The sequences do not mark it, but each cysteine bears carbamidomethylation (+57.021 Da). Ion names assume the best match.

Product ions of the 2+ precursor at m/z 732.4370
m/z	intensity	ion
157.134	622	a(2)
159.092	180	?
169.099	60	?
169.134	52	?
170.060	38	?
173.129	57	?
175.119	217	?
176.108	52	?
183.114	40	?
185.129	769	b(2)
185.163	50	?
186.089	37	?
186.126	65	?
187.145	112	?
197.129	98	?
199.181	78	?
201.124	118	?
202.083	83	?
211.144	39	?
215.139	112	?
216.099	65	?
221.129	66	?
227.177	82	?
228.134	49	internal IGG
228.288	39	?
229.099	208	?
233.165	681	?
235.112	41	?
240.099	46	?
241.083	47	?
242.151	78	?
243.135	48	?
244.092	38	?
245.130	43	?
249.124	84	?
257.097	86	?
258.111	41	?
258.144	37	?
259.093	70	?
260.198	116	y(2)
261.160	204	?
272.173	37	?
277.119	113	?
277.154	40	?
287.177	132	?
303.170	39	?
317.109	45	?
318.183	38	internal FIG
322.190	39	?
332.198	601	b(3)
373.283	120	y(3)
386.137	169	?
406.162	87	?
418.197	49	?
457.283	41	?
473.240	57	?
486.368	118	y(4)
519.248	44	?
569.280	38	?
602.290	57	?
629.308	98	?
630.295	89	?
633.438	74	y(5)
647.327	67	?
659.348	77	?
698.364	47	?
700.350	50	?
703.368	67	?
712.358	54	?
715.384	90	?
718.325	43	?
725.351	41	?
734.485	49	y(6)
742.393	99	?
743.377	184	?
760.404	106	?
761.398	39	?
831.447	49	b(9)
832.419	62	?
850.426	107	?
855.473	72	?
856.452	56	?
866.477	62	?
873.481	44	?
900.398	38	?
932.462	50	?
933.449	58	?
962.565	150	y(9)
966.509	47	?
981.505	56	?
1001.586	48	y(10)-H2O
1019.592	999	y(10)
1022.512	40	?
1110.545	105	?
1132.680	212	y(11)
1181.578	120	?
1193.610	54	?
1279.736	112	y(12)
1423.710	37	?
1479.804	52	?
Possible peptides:
1) AIFIGGGNTFLLLK, very high
PTMs: none
Molecular formula: C71H114N16O17
Source protein: dipeptidase E (101745104, A0A8R2AK30)
Protein positions: 86-99
Measured neutral mass: 1462.859 Da

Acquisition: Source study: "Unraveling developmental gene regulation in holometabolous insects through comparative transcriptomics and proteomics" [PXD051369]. Sampled organism(s): Bombyx mori. Sample conditions: material: whole animal; time: egg, freshly laid (white); stage: egg. Proteolytic enzyme: trypsin. Which instrument and fragmentation? Orbitrap Exploris 480 and HCD.